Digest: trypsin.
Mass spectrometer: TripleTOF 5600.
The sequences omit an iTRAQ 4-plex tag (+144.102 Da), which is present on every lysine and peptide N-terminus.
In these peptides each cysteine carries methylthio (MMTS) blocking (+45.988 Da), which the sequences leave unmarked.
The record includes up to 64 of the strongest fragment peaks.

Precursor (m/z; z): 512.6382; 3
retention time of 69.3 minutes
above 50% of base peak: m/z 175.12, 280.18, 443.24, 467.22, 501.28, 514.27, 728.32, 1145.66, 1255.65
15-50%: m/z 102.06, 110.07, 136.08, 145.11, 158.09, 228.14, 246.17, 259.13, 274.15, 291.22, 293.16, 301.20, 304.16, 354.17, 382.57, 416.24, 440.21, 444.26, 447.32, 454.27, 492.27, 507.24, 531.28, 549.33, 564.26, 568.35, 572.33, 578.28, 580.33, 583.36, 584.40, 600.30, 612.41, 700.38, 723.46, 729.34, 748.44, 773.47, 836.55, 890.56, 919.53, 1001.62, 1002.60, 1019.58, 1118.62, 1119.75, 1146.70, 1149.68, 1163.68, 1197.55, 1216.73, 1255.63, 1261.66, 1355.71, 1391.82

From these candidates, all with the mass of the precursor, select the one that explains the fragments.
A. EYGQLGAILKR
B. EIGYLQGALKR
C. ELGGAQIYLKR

The peptide is ELGGAQIYLKR (C).

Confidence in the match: 99%
Fragment assignments:
175.12  y1+
501.28  b4+
136.08  Imm-Y
274.15  b1+
145.11  intact tag
723.46  y4+
444.26  b3+
1149.68  y9+
700.38  b6+
836.55  y5+
447.32  y2+